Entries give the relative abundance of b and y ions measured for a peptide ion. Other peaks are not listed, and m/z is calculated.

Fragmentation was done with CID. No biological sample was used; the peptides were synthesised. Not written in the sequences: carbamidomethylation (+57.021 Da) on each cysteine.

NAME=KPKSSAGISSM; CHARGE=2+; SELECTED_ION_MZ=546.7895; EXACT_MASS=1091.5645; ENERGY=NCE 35
moz = 226.155, intensity = 189, id = b2
moz = 237.090, intensity = 240, id = y2
moz = 300.179, intensity = 4, id = b6^2
moz = 324.122, intensity = 204, id = y3
moz = 328.690, intensity = 26, id = b7^2
moz = 354.250, intensity = 56, id = b3
moz = 385.232, intensity = 105, id = b8^2
moz = 428.748, intensity = 249, id = b9^2
moz = 434.216, intensity = 12, id = y9^2
moz = 437.206, intensity = 28, id = y4
moz = 441.282, intensity = 48, id = b4
moz = 472.264, intensity = 428, id = b10^2
moz = 482.742, intensity = 159, id = y10^2
moz = 494.228, intensity = 54, id = y5
moz = 565.265, intensity = 18, id = y6
moz = 599.351, intensity = 102, id = b6
moz = 652.297, intensity = 26, id = y7
moz = 656.373, intensity = 85, id = b7
moz = 739.329, intensity = 50, id = y8
moz = 769.457, intensity = 999, id = b8
moz = 856.489, intensity = 350, id = b9
moz = 867.424, intensity = 203, id = y9
moz = 943.521, intensity = 82, id = b10
moz = 964.477, intensity = 221, id = y10

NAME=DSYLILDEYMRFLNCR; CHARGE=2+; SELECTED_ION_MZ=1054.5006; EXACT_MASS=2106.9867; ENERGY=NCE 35
moz = 335.150, intensity = 8, id = y2
moz = 366.130, intensity = 22, id = b3
moz = 449.193, intensity = 12, id = y3
moz = 479.214, intensity = 38, id = b4
moz = 562.277, intensity = 34, id = y4
moz = 580.279, intensity = 75, id = y8^2
moz = 592.298, intensity = 19, id = b5
moz = 644.800, intensity = 707, id = y9^2
moz = 702.313, intensity = 36, id = y10^2
moz = 705.382, intensity = 13, id = b6
moz = 709.345, intensity = 85, id = y5
moz = 758.855, intensity = 9, id = y11^2
moz = 815.397, intensity = 19, id = y12^2
moz = 820.409, intensity = 18, id = b7
moz = 830.408, intensity = 6, id = b13^2
moz = 865.446, intensity = 10, id = y6
moz = 871.939, intensity = 32, id = y13^2
moz = 887.429, intensity = 13, id = b14^2
moz = 949.451, intensity = 18, id = b8
moz = 953.471, intensity = 42, id = y14^2
moz = 967.445, intensity = 16, id = b15^2
moz = 996.987, intensity = 999, id = y15^2
moz = 1112.515, intensity = 9, id = b9
moz = 1159.550, intensity = 22, id = y8
moz = 1243.555, intensity = 5, id = b10
moz = 1288.593, intensity = 28, id = y9
moz = 1399.656, intensity = 32, id = b11
moz = 1403.620, intensity = 10, id = y10
moz = 1516.703, intensity = 9, id = y11
moz = 1546.725, intensity = 11, id = b12
moz = 1629.788, intensity = 2, id = y12
moz = 1659.809, intensity = 24, id = b13
moz = 1742.872, intensity = 2, id = y13
moz = 1773.852, intensity = 20, id = b14
moz = 1905.935, intensity = 6, id = y14
moz = 1933.882, intensity = 15, id = b15

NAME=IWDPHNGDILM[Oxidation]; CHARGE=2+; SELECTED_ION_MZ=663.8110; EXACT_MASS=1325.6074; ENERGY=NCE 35
moz = 279.137, intensity = 194, id = y2
moz = 300.171, intensity = 304, id = b2
moz = 325.158, intensity = 2, id = b5^2
moz = 382.180, intensity = 3, id = b6^2
moz = 392.221, intensity = 46, id = y3
moz = 408.189, intensity = 4, id = y7^2
moz = 415.198, intensity = 467, id = b3
moz = 456.716, intensity = 24, id = y8^2
moz = 468.204, intensity = 7, id = b8^2
moz = 507.248, intensity = 16, id = y4
moz = 512.250, intensity = 10, id = b4
moz = 514.229, intensity = 32, id = y9^2
moz = 524.746, intensity = 45, id = b9^2
moz = 564.270, intensity = 50, id = y5
moz = 581.288, intensity = 93, id = b10^2
moz = 607.269, intensity = 269, id = y10^2
moz = 649.309, intensity = 94, id = b5
moz = 678.313, intensity = 47, id = y6
moz = 763.352, intensity = 67, id = b6
moz = 815.372, intensity = 154, id = y7
moz = 820.374, intensity = 21, id = b7
moz = 912.424, intensity = 999, id = y8
moz = 935.401, intensity = 110, id = b8
moz = 1027.451, intensity = 697, id = y9
moz = 1048.485, intensity = 328, id = b9
moz = 1161.569, intensity = 615, id = b10
moz = 1213.531, intensity = 20, id = y10

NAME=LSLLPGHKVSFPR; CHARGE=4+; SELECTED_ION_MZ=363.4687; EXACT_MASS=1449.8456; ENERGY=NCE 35
moz = 136.589, intensity = 5, id = y2^2
moz = 175.119, intensity = 9, id = y1
moz = 201.123, intensity = 312, id = b2
moz = 210.124, intensity = 4, id = y3^2
moz = 245.150, intensity = 3, id = y6^3
moz = 253.640, intensity = 4, id = y4^2
moz = 272.172, intensity = 89, id = y2
moz = 290.836, intensity = 26, id = y7^3
moz = 303.174, intensity = 11, id = y5^2
moz = 314.207, intensity = 90, id = b3
moz = 342.194, intensity = 698, id = y9^3
moz = 344.878, intensity = 49, id = b10^3
moz = 367.221, intensity = 11, id = y6^2
moz = 379.889, intensity = 244, id = y10^3
moz = 393.901, intensity = 53, id = b11^3
moz = 417.584, intensity = 881, id = y11^3
moz = 419.240, intensity = 9, id = y3
moz = 427.292, intensity = 31, id = b4
moz = 435.751, intensity = 60, id = y7^2
moz = 464.262, intensity = 91, id = y8^2
moz = 473.298, intensity = 4, id = b9^2
moz = 506.272, intensity = 31, id = y4
moz = 512.788, intensity = 999, id = y9^2
moz = 516.814, intensity = 11, id = b10^2
moz = 524.344, intensity = 1, id = b5
moz = 569.330, intensity = 373, id = y10^2
moz = 581.366, intensity = 3, id = b6
moz = 590.348, intensity = 2, id = b11^2
moz = 605.341, intensity = 13, id = y5
moz = 625.872, intensity = 3, id = y11^2
moz = 669.388, intensity = 1, id = y12^2
moz = 718.425, intensity = 1, id = b7
moz = 733.436, intensity = 5, id = y6
moz = 846.520, intensity = 1, id = b8

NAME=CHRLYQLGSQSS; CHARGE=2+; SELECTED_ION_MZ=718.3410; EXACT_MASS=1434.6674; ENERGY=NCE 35
moz = 298.097, intensity = 82, id = b2
moz = 321.140, intensity = 28, id = y3
moz = 408.173, intensity = 26, id = y4
moz = 454.198, intensity = 120, id = b3
moz = 465.194, intensity = 107, id = y5
moz = 486.248, intensity = 88, id = b7^2
moz = 514.758, intensity = 115, id = b8^2
moz = 558.274, intensity = 203, id = b9^2
moz = 567.282, intensity = 211, id = b4
moz = 569.796, intensity = 64, id = y10^2
moz = 578.278, intensity = 230, id = y6
moz = 622.304, intensity = 658, id = b10^2
moz = 638.326, intensity = 159, id = y11^2
moz = 665.820, intensity = 999, id = b11^2
moz = 706.337, intensity = 166, id = y7
moz = 730.345, intensity = 247, id = b5
moz = 858.404, intensity = 444, id = b6
moz = 869.400, intensity = 67, id = y8
moz = 971.488, intensity = 595, id = b7
moz = 982.484, intensity = 35, id = y9
moz = 1028.509, intensity = 172, id = b8
moz = 1115.542, intensity = 117, id = b9
moz = 1138.585, intensity = 133, id = y10
moz = 1243.600, intensity = 19, id = b10
moz = 1275.644, intensity = 4, id = y11

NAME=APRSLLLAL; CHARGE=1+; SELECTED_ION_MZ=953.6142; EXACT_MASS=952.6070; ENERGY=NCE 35
moz = 316.223, intensity = 6, id = y3
moz = 325.198, intensity = 83, id = b3
moz = 412.230, intensity = 63, id = b4
moz = 429.307, intensity = 3, id = y4
moz = 525.314, intensity = 68, id = b5
moz = 542.391, intensity = 4, id = y5
moz = 629.423, intensity = 20, id = y6
moz = 638.398, intensity = 160, id = b6
moz = 751.482, intensity = 346, id = b7
moz = 785.524, intensity = 999, id = y7
moz = 822.520, intensity = 616, id = b8
moz = 882.577, intensity = 61, id = y8

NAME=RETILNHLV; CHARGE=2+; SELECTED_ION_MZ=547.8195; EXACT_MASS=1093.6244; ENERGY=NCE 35
moz = 231.170, intensity = 20, id = y2
moz = 286.151, intensity = 6, id = b2
moz = 298.182, intensity = 2, id = y5^2
moz = 307.187, intensity = 2, id = b5^2
moz = 364.208, intensity = 5, id = b6^2
moz = 368.229, intensity = 28, id = y3
moz = 387.199, intensity = 5, id = b3
moz = 405.248, intensity = 3, id = y7^2
moz = 432.738, intensity = 993, id = b7^2
moz = 469.769, intensity = 6, id = y8^2
moz = 482.272, intensity = 25, id = y4
moz = 489.280, intensity = 999, id = b8^2
moz = 500.283, intensity = 25, id = b4
moz = 595.356, intensity = 10, id = y5
moz = 613.367, intensity = 33, id = b5
moz = 708.440, intensity = 4, id = y6
moz = 727.410, intensity = 147, id = b6
moz = 809.488, intensity = 3, id = y7
moz = 864.469, intensity = 130, id = b7
moz = 938.531, intensity = 1, id = y8
moz = 977.553, intensity = 7, id = b8

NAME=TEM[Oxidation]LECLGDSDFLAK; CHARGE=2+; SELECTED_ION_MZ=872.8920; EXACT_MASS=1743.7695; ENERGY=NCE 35
moz = 331.234, intensity = 46, id = y3
moz = 378.133, intensity = 56, id = b3
moz = 398.198, intensity = 3, id = y7^2
moz = 426.709, intensity = 4, id = y8^2
moz = 478.302, intensity = 68, id = y4
moz = 483.251, intensity = 2, id = y9^2
moz = 491.217, intensity = 62, id = b4
moz = 563.266, intensity = 2, id = y10^2
moz = 593.329, intensity = 73, id = y5
moz = 620.260, intensity = 161, id = b5
moz = 627.787, intensity = 7, id = y11^2
moz = 680.361, intensity = 181, id = y6
moz = 684.329, intensity = 18, id = y12^2
moz = 757.847, intensity = 500, id = y13^2
moz = 780.290, intensity = 118, id = b6
moz = 795.388, intensity = 215, id = y7
moz = 822.368, intensity = 23, id = y14^2
moz = 852.410, intensity = 999, id = y8
moz = 893.374, intensity = 221, id = b7
moz = 950.396, intensity = 86, id = b8
moz = 965.494, intensity = 288, id = y9
moz = 1065.423, intensity = 97, id = b9
moz = 1125.525, intensity = 686, id = y10
moz = 1152.455, intensity = 45, id = b10
moz = 1254.567, intensity = 332, id = y11
moz = 1267.482, intensity = 73, id = b11
moz = 1367.651, intensity = 175, id = y12
moz = 1414.550, intensity = 76, id = b12
moz = 1514.687, intensity = 41, id = y13
moz = 1527.634, intensity = 117, id = b13
moz = 1598.671, intensity = 111, id = b14
moz = 1643.729, intensity = 1, id = y14

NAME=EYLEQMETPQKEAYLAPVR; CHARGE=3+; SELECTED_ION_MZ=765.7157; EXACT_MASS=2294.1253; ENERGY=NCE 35
moz = 274.187, intensity = 8, id = y2
moz = 278.184, intensity = 44, id = y5^2
moz = 293.113, intensity = 22, id = b2
moz = 359.716, intensity = 49, id = y6^2
moz = 371.240, intensity = 104, id = y3
moz = 395.235, intensity = 44, id = y7^2
moz = 406.197, intensity = 65, id = b3
moz = 442.277, intensity = 240, id = y4
moz = 535.240, intensity = 123, id = b4
moz = 555.361, intensity = 311, id = y5
moz = 587.833, intensity = 146, id = y10^2
moz = 636.359, intensity = 152, id = y11^2
moz = 663.298, intensity = 143, id = b5
moz = 686.883, intensity = 264, id = y12^2
moz = 718.425, intensity = 464, id = y6
moz = 751.404, intensity = 498, id = y13^2
moz = 753.843, intensity = 999, id = b12^2
moz = 789.361, intensity = 267, id = b13^2
moz = 789.462, intensity = 267, id = y7
moz = 794.339, intensity = 153, id = b6
moz = 870.893, intensity = 307, id = b14^2
moz = 880.954, intensity = 261, id = y15^2
moz = 918.504, intensity = 233, id = y8
moz = 923.382, intensity = 79, id = b7
moz = 927.435, intensity = 302, id = b15^2
moz = 962.953, intensity = 272, id = b16^2
moz = 1011.480, intensity = 62, id = b17^2
moz = 1024.429, intensity = 83, id = b8
moz = 1046.599, intensity = 275, id = y9
moz = 1061.014, intensity = 100, id = b18^2
moz = 1083.549, intensity = 225, id = y18^2
moz = 1121.482, intensity = 13, id = b9
moz = 1174.658, intensity = 48, id = y10
moz = 1249.541, intensity = 12, id = b10
moz = 1271.711, intensity = 129, id = y11
moz = 1372.758, intensity = 4, id = y12
moz = 1501.801, intensity = 12, id = y13
moz = 1506.678, intensity = 4, id = b12

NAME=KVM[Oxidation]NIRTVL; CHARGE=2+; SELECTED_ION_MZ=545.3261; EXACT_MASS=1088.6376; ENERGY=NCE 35
moz = 228.171, intensity = 70, id = b2
moz = 231.170, intensity = 26, id = y2
moz = 245.128, intensity = 3, id = b4^2
moz = 301.205, intensity = 2, id = y5^2
moz = 332.218, intensity = 13, id = y3
moz = 358.227, intensity = 21, id = y6^2
moz = 375.206, intensity = 60, id = b3
moz = 379.721, intensity = 80, id = b6^2
moz = 430.245, intensity = 124, id = b7^2
moz = 431.744, intensity = 32, id = y7^2
moz = 479.779, intensity = 999, id = b8^2
moz = 481.279, intensity = 94, id = y8^2
moz = 488.319, intensity = 542, id = y4
moz = 489.249, intensity = 171, id = b4
moz = 601.403, intensity = 94, id = y5
moz = 602.333, intensity = 73, id = b5
moz = 715.446, intensity = 271, id = y6
moz = 758.434, intensity = 50, id = b6
moz = 859.482, intensity = 10, id = b7
moz = 862.482, intensity = 521, id = y7
moz = 958.550, intensity = 10, id = b8
moz = 961.550, intensity = 479, id = y8

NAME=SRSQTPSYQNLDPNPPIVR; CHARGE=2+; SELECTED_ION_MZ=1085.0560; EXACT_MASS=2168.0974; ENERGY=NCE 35
moz = 331.172, intensity = 1, id = b3
moz = 387.271, intensity = 1, id = y3
moz = 459.231, intensity = 1, id = b4
moz = 484.324, intensity = 2, id = y4
moz = 510.795, intensity = 1, id = y9^2
moz = 518.246, intensity = 1, id = b9^2
moz = 560.279, intensity = 3, id = b5
moz = 567.817, intensity = 1, id = y10^2
moz = 575.268, intensity = 1, id = b10^2
moz = 581.377, intensity = 34, id = y5
moz = 631.810, intensity = 1, id = b11^2
moz = 631.846, intensity = 1, id = y11^2
moz = 657.331, intensity = 1, id = b6
moz = 689.323, intensity = 1, id = b12^2
moz = 695.420, intensity = 3, id = y6
moz = 713.378, intensity = 1, id = y12^2
moz = 737.850, intensity = 1, id = b13^2
moz = 744.363, intensity = 2, id = b7
moz = 756.894, intensity = 1, id = y13^2
moz = 792.473, intensity = 999, id = y7
moz = 843.398, intensity = 1, id = b15^2
moz = 891.924, intensity = 2, id = b16^2
moz = 907.427, intensity = 10, id = b8
moz = 907.500, intensity = 10, id = y8
moz = 919.973, intensity = 2, id = y16^2
moz = 948.466, intensity = 1, id = b17^2
moz = 998.000, intensity = 1, id = b18^2
moz = 1020.584, intensity = 3, id = y9
moz = 1035.485, intensity = 4, id = b9
moz = 1041.540, intensity = 3, id = y18^2
moz = 1134.627, intensity = 4, id = y10
moz = 1149.528, intensity = 3, id = b10
moz = 1262.612, intensity = 8, id = b11
moz = 1262.685, intensity = 8, id = y11
moz = 1377.639, intensity = 926, id = b12
moz = 1425.749, intensity = 3, id = y12
moz = 1474.692, intensity = 1, id = b13
moz = 1512.781, intensity = 1, id = y13
moz = 1588.735, intensity = 28, id = b14
moz = 1609.833, intensity = 13, id = y14
moz = 1685.788, intensity = 1, id = b15
moz = 1710.881, intensity = 3, id = y15
moz = 1838.940, intensity = 1, id = y16
moz = 1895.925, intensity = 1, id = b17
moz = 1925.972, intensity = 3, id = y17
moz = 1994.993, intensity = 7, id = b18

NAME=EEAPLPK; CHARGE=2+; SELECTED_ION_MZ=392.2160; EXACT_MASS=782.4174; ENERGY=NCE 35
moz = 147.113, intensity = 38, id = y1
moz = 227.655, intensity = 84, id = y4^2
moz = 244.166, intensity = 999, id = y2
moz = 259.092, intensity = 25, id = b2
moz = 263.173, intensity = 79, id = y5^2
moz = 330.130, intensity = 3, id = b3
moz = 357.250, intensity = 427, id = y3
moz = 454.302, intensity = 767, id = y4
moz = 525.340, intensity = 240, id = y5
moz = 540.266, intensity = 36, id = b5
moz = 637.319, intensity = 19, id = b6
moz = 654.382, intensity = 1, id = y6